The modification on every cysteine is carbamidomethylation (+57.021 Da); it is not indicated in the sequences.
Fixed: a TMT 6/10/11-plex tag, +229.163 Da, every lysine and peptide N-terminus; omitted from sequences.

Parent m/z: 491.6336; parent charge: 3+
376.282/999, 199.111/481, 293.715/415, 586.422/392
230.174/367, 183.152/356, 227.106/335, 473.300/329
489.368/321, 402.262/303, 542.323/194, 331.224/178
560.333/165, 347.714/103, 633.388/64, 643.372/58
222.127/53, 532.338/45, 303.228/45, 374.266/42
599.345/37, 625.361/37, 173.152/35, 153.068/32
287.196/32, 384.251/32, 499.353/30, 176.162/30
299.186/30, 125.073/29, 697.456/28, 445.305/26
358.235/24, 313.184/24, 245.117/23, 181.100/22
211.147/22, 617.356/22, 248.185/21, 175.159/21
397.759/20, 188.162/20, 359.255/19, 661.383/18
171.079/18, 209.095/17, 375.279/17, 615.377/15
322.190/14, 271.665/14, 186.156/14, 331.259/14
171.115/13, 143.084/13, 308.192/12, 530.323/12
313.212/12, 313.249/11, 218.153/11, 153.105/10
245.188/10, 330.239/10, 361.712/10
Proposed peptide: TAASTPEPIK
Chance of being right: 0.99
Molecular formula: C60[13C]8H115N13[15N]2O20; Mass error: +9.3 ppm; Intensity explained: 87%; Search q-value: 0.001; From protein: Uncharacterized protein (Dhaf_3720, B8FRH6); Position in protein: 28-37; Protein's organism: Desulfitobacterium hafniense; Precursor neutral mass: 1471.879 Da; Stretches of unproven order: none
Annotated peaks: 376.282 (y1) | 199.111 (internal TP) | 293.715 (y3²⁺) | 586.422 (y3) | 230.174 (cleaved tag) | 183.152 (internal PI-CO) | 227.106 (internal PE) | 473.300 (b3) | 489.368 (y2) | 402.262 (b2) | 542.323 (b4-H2O) | 331.224 (b1) | 560.333 (b4) | 633.388 (a5) | 643.372 (b5-H2O) | 532.338 (a4) | 303.228 (a1) | 374.266 (a2) | 384.251 (b2-H2O) | 697.456 (y4-H2O) | 445.305 (a3) | 358.235 (y4²⁺) | 181.100 (internal TP-H2O) | 211.147 (internal PI) | 397.759 (y5-H2O²⁺) | 359.255 (y1-NH3) | 661.383 (b5) | 209.095 (internal PE-H2O) | 171.115 (internal TP-CO) | 143.084 (internal AA) | 245.188 (y2²⁺)

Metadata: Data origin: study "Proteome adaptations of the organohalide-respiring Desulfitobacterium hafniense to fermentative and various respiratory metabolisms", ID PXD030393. Species sampled: Desulfitobacterium hafniense DCB-2. Sample details: strain: DCB-2; material: cells; extract: OFF-Gel peptide fraction; fraction: 07. Protease: trypsin. The instrument was Orbitrap Fusion Lumos, and the fragmentation method was HCD.